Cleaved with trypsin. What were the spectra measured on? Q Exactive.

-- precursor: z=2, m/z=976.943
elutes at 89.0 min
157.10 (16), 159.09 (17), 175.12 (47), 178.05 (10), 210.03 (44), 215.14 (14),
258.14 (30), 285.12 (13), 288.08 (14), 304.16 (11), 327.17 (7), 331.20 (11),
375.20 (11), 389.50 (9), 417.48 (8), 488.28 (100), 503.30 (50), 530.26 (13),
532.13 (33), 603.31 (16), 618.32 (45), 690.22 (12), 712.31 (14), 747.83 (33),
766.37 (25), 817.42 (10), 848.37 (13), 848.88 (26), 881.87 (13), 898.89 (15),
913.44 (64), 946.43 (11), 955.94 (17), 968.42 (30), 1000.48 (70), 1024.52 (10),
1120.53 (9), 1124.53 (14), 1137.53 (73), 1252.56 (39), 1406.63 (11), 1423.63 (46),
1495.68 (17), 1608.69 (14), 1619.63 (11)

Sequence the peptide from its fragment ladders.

The uncharged mass of the precursor at m/z 976.943 (2+) is 1951.871 Da.

y series, read from the C-terminus, beginning at water plus a proton (19.018):
y1 175.12: +156.10 = R
y2 304.16: +129.04 = E
y3 375.20: +71.04 = A
y4 488.28: +113.08 = L/I
y5 603.31: +115.03 = D
y6 766.37: +163.06 = Y
y7 913.44: +147.07 = F
y8 1000.48: +87.04 = S
y9 1137.53: +137.05 = H
y10 1252.56: +115.03 = D
y12 1423.63: +171.07 = a gap that fits G + N (order open)
y 1608.69: +185.06 = an unassigned stretch
Step from the last y ion to MH+: 344.19 = an unassigned stretch

b ions read from the N-terminal end; the starting point is a proton (1.007):
b 157.10: +156.09 = a gap that fits R, or G + V (order open)
b 258.14: +101.04 = T
b 530.26: +272.12 = an unassigned stretch

The complement of y 1608.69 lies 87.06 from b 258.14: S

Result: [156.09 Da]TS[185.06 Da][171.07 Da]DHSFYDLAER, incomplete where a mass is shown. Any L could be I.

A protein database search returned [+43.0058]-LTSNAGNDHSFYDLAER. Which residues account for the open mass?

[+43.0058]-L weighs 156.090, for the gap of 156.09.
NA weighs 185.080, for the gap of 185.06.
GN weighs 171.064, for the gap of 171.07.
The whole peptide comes to 1951.866 Da, against 1951.871 measured.

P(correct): 90%
Marked peaks:
175.12,y(1)
304.16,y(2)
375.20,y(3)
488.28,y(4)
603.31,y(5)
766.37,y(6)
913.44,y(7)
1000.48,y(8)
1137.53,y(9)
1252.56,y(10)
1423.63,y(12)
712.31,y(12)++
747.83,y(13)++
1608.69,y(14)
848.37,y(15)++
898.89,y(16)++
157.10,b(1)
258.14,b(2)
530.26,b(5)
1120.53,y(9)-NH3
327.17,b(3)-H2O
968.42,precursor-NH3++